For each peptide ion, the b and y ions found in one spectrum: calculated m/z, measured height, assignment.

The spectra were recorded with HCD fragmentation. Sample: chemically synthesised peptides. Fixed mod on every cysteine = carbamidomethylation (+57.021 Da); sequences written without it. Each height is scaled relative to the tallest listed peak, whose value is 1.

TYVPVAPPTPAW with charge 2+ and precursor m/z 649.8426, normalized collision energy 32
```text
- 668.340 <1.00> "y6"
- 265.118 <0.47> "b2"
- 205.097 <0.35> "y1"
- 373.187 <0.32> "y3"
- 935.499 <0.12> "y9"
- 631.345 <0.09> "b6"
- 364.187 <0.06> "b3"
- 571.287 <0.05> "y5"
- 739.377 <0.04> "y7"
- 276.134 <0.04> "y2"
- 461.239 <0.04> "b4"
```

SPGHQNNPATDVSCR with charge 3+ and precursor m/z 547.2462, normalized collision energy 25
```text
- 737.325 <1.00> "y6"
- 735.317 <0.36> "b7"
- 416.688 <0.34> "b8(2+)"
- 636.277 <0.33> "y5"
- 452.207 <0.31> "b9(2+)"
- 368.162 <0.26> "b7(2+)"
- 453.211 <0.24> "y8(2+)"
- 422.182 <0.22> "y3"
- 521.250 <0.19> "y4"
- 560.244 <0.11> "b11(2+)"
- 502.731 <0.10> "b10(2+)"
- 808.362 <0.08> "y7"
- 905.415 <0.08> "y8"
- 369.166 <0.07> "y6(2+)"
- 903.407 <0.05> "b9"
- 621.274 <0.03> "b6"
- 335.150 <0.02> "y2"
- 728.323 <0.01> "y13(2+)"
- 507.231 <0.01> "b5"
- 1119.481 <0.01> "b11"
- 609.779 <0.01> "b12(2+)"
- 175.119 <0.01> "y1"
- 510.232 <0.01> "y9(2+)"
- 185.092 <0.01> "b2"
- 379.172 <0.01> "b4"
```

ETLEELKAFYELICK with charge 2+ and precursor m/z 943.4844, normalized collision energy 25
```text
- 307.143 <1.00> "y2"
- 1043.523 <0.79> "y8"
- 1171.618 <0.43> "y9"
- 972.486 <0.38> "y7"
- 1579.825 <0.31> "b13"
- 828.439 <0.30> "y13(2+)"
- 602.267 <0.28> "b5"
- 715.351 <0.28> "b6"
- 914.483 <0.28> "b8"
- 533.312 <0.26> "y4"
- 420.228 <0.24> "y3"
- 878.963 <0.23> "y14(2+)"
- 1284.702 <0.22> "y10"
- 771.897 <0.21> "y12(2+)"
- 825.417 <0.20> "y6"
- 1466.741 <0.19> "b12"
- 1353.657 <0.17> "b11"
- 1413.745 <0.15> "y11"
- 1061.551 <0.15> "b9"
- 662.354 <0.14> "y5"
- 473.224 <0.14> "b4"
- 843.446 <0.13> "b7"
- 147.113 <0.12> "y1"
- 677.332 <0.12> "b11(2+)"
- 733.874 <0.10> "b12(2+)"
- 1224.615 <0.10> "b10"
- 707.376 <0.08> "y11(2+)"
- 1542.787 <0.08> "y12"
- 790.416 <0.07> "b13(2+)"
- 344.182 <0.07> "b3"
- 231.098 <0.05> "b2"
- 1739.856 <0.05> "b14"
- 642.855 <0.04> "y10(2+)"
- 870.432 <0.03> "b14(2+)"
- 586.313 <0.02> "y9(2+)"
- 612.811 <0.02> "b10(2+)"
```

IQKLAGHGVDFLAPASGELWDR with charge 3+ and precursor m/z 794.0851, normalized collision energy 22
```text
- 675.880 <1.00> "b13(2+)"
- 515.751 <0.72> "y9(2+)"
- 1030.495 <0.55> "y9"
- 640.362 <0.28> "b12(2+)"
- 1350.753 <0.16> "b13"
- 551.270 <0.14> "y10(2+)"
- 1101.532 <0.11> "y10"
- 583.819 <0.08> "b11(2+)"
- 242.150 <0.08> "b2"
- 862.405 <0.07> "y7"
- 775.373 <0.07> "y6"
- 759.925 <0.06> "b15(2+)"
- 803.441 <0.05> "b16(2+)"
- 510.285 <0.05> "b10(2+)"
- 1279.716 <0.04> "b12"
- 1070.053 <0.04> "y20(2+)"
- 933.442 <0.03> "y8"
- 724.406 <0.03> "b14(2+)"
- 175.119 <0.02> "y1"
- 1006.005 <0.02> "y19(2+)"
- 476.225 <0.02> "y3"
- 1214.616 <0.02> "y11"
- 589.309 <0.02> "y4"
- 452.772 <0.02> "b9(2+)"
- 896.473 <0.01> "b18(2+)"
- 718.352 <0.01> "y5"
- 953.015 <0.01> "b19(2+)"
- 913.945 <0.01> "y17(2+)"
- 290.146 <0.01> "y2"
- 748.446 <0.01> "b7"
- 554.366 <0.01> "b5"
- 1166.632 <0.01> "b11"
- 1019.563 <0.01> "b10"
- 1361.685 <0.01> "y12"
- 370.245 <0.01> "b3"
- 831.952 <0.01> "b17(2+)"
- 949.463 <0.01> "y18(2+)"
- 483.329 <0.01> "b4"
- 1476.712 <0.01> "y13"
- 904.536 <0.01> "b9"
- 1046.055 <0.01> "b20(2+)"
- 681.346 <0.01> "y12(2+)"
- 374.727 <0.01> "b7(2+)"
```

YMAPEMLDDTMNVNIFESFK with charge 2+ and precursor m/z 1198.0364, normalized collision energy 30
```text
- 657.324 <1.00> "y5"
- 884.451 <0.82> "y7"
- 295.111 <0.67> "b2"
- 381.213 <0.54> "y3"
- 1559.705 <0.49> "y13"
- 1097.563 <0.45> "y9"
- 1015.466 <0.44> "y17(2+)"
- 510.256 <0.39> "y4"
- 1444.678 <0.36> "y12"
- 1329.651 <0.36> "y11"
- 770.408 <0.28> "y6"
- 1228.603 <0.27> "y10"
- 983.520 <0.26> "y8"
- 366.148 <0.26> "b3"
- 1672.789 <0.25> "y14"
- 294.181 <0.22> "y2"
- 147.113 <0.15> "y1"
- 1050.984 <0.14> "y18(2+)"
- 592.244 <0.13> "b5"
- 723.284 <0.11> "b6"
- 1803.829 <0.05> "y15"
- 836.368 <0.04> "b7"
```

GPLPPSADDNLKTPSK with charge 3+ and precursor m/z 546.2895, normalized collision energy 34
```text
- 685.352 <1.00> "y13(2+)"
- 155.081 <0.65> "b2"
- 636.825 <0.50> "y12(2+)"
- 331.198 <0.37> "y3"
- 432.245 <0.15> "y4"
- 268.166 <0.11> "b3"
- 588.299 <0.08> "y11(2+)"
- 147.113 <0.07> "y1"
- 1272.643 <0.07> "y12"
- 1175.590 <0.06> "y11"
- 234.145 <0.06> "y2"
- 560.340 <0.06> "y5"
- 787.467 <0.04> "y7"
- 1088.558 <0.04> "y10"
- 902.494 <0.03> "y8"
- 337.216 <0.03> "y6(2+)"
- 1017.521 <0.03> "y9"
- 544.783 <0.03> "y10(2+)"
- 451.751 <0.02> "y8(2+)"
- 673.424 <0.02> "y6"
- 365.218 <0.02> "b4"
- 394.237 <0.01> "y7(2+)"
- 509.264 <0.01> "y9(2+)"
- 741.894 <0.01> "y14(2+)"
- 280.674 <0.01> "y5(2+)"
```

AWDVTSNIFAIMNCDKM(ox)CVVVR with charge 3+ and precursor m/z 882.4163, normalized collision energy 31
```text
- 373.151 <1.00> "b3"
- 258.124 <0.78> "b2"
- 1087.515 <0.59> "y18(2+)"
- 175.119 <0.47> "y1"
- 1036.991 <0.43> "y17(2+)"
- 1194.563 <0.42> "y20(2+)"
- 879.912 <0.35> "y14(2+)"
- 1137.049 <0.30> "y19(2+)"
- 714.317 <0.20> "y11(2+)"
- 806.377 <0.18> "y13(2+)"
- 770.859 <0.18> "y12(2+)"
- 1296.586 <0.17> "y10"
- 1427.626 <0.16> "y11"
- 632.355 <0.16> "y5"
- 993.475 <0.14> "y16(2+)"
- 936.454 <0.13> "y15(2+)"
- 907.485 <0.12> "y7"
- 779.390 <0.12> "y6"
- 648.797 <0.11> "y10(2+)"
- 1540.710 <0.11> "y12"
- 274.187 <0.10> "y2"
```

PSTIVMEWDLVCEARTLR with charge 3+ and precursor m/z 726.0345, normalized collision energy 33
```text
- 889.440 <1.00> "y14(2+)"
- 839.906 <0.85> "y13(2+)"
- 1040.022 <0.41> "y17(2+)"
- 996.506 <0.40> "y16(2+)"
- 559.311 <0.40> "y9(2+)"
- 709.864 <0.32> "y11(2+)"
- 945.982 <0.32> "y15(2+)"
- 774.385 <0.31> "y12(2+)"
- 286.140 <0.30> "b3"
- 175.119 <0.23> "y1"
- 185.092 <0.23> "b2"
- 399.224 <0.18> "b4"
- 616.824 <0.09> "y10(2+)"
- 498.292 <0.06> "b5"
- 389.251 <0.05> "y3"
- 616.389 <0.04> "y5"
- 288.203 <0.04> "y2"
- 502.769 <0.03> "y8(2+)"
- 308.698 <0.03> "y5(2+)"
- 905.462 <0.02> "y7"
```

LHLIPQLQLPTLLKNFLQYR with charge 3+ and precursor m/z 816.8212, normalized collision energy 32
```text
- 364.234 <1.00> "b3"
- 986.573 <0.94> "y16(2+)"
- 251.150 <0.72> "b2"
- 1392.800 <0.69> "y11"
- 1043.115 <0.23> "y17(2+)"
- 477.318 <0.22> "b4"
- 840.436 <0.18> "y6"
- 968.531 <0.17> "y7"
- 696.904 <0.14> "y11(2+)"
- 1081.615 <0.12> "y8"
- 874.017 <0.10> "y14(2+)"
- 943.572 <0.10> "b8"
- 1505.884 <0.09> "y12"
- 1633.942 <0.08> "y13"
- 753.446 <0.07> "y12(2+)"
- 579.325 <0.07> "y4"
- 175.119 <0.07> "y1"
- 726.393 <0.07> "y5"
- 702.430 <0.06> "b6"
- 1099.657 <0.06> "y18(2+)"
- 815.514 <0.05> "b7"
- 1194.699 <0.04> "y9"
- 1056.656 <0.04> "b9"
- 466.241 <0.04> "y3"
- 472.290 <0.03> "b8(2+)"
- 1747.026 <0.03> "y14"
- 1295.747 <0.03> "y10"
- 338.182 <0.03> "y2"
- 351.719 <0.03> "b6(2+)"
```

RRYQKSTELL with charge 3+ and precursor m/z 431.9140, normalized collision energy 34
```text
- 525.278 <1.00> "b8(2+)"
- 581.820 <0.28> "b9(2+)"
- 132.102 <0.23> "y1"
- 460.757 <0.07> "b7(2+)"
- 245.186 <0.06> "y2"
- 604.331 <0.03> "b4"
- 366.717 <0.03> "b5(2+)"
- 302.669 <0.03> "b4(2+)"
- 410.233 <0.02> "b6(2+)"
- 1049.549 <0.01> "b8"
- 157.108 <0.01> "b2(2+)"
```

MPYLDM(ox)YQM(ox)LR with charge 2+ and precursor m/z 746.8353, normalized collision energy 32
```text
- 392.164 <1.00> "b3"
- 681.315 <0.62> "y10(2+)"
- 988.423 <0.47> "y7"
- 1101.507 <0.35> "y8"
- 229.101 <0.26> "b2"
- 726.360 <0.24> "y5"
- 1264.570 <0.22> "y9"
- 873.396 <0.20> "y6"
- 175.119 <0.18> "y1"
- 563.297 <0.18> "y4"
- 505.248 <0.14> "b4"
- 620.275 <0.12> "b5"
- 435.238 <0.12> "y3"
- 288.203 <0.10> "y2"
- 1361.623 <0.06> "y10"
- 632.789 <0.05> "y9(2+)"
- 551.257 <0.04> "y8(2+)"
- 767.310 <0.03> "b6"
- 494.715 <0.02> "y7(2+)"
- 437.202 <0.02> "y6(2+)"
- 1058.432 <0.02> "b8"
```

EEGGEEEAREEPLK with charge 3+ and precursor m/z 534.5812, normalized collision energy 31
```text
- 672.326 <1.00> "y12(2+)"
- 550.783 <0.37> "y9(2+)"
- 643.815 <0.24> "y11(2+)"
- 615.304 <0.21> "y10(2+)"
- 486.261 <0.12> "y8(2+)"
- 147.113 <0.11> "y1"
- 421.740 <0.08> "y7(2+)"
- 357.250 <0.07> "y3"
- 259.092 <0.06> "b2"
- 736.847 <0.05> "y13(2+)"
- 987.401 <0.04> "b9"
- 386.222 <0.03> "y6(2+)"
- 373.135 <0.02> "b4"
```

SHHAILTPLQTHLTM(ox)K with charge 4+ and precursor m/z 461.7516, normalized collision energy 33
```text
- 542.795 <1.00> "y9(2+)"
- 433.194 <0.78> "b4"
- 546.278 <0.78> "b5"
- 225.098 <0.36> "b2"
- 147.113 <0.36> "y1"
- 362.199 <0.35> "y9(3+)"
- 593.318 <0.29> "y10(2+)"
- 362.157 <0.26> "b3"
- 330.185 <0.23> "b6(2+)"
- 395.196 <0.23> "y3"
- 494.268 <0.21> "y8(2+)"
- 659.362 <0.21> "b6"
- 380.709 <0.19> "b7(2+)"
- 645.339 <0.17> "y5"
- 746.387 <0.17> "y6"
- 874.445 <0.15> "y7"
- 508.280 <0.15> "y4"
- 273.643 <0.13> "b5(2+)"
- 437.726 <0.12> "y7(2+)"
- 294.148 <0.11> "y2"
- 810.451 <0.11> "y14(2+)"
- 323.173 <0.06> "y5(2+)"
- 987.529 <0.06> "y8"
- 433.576 <0.05> "y11(3+)"
- 1084.582 <0.05> "y9"
- 760.410 <0.04> "b7"
- 217.101 <0.04> "b4(2+)"
```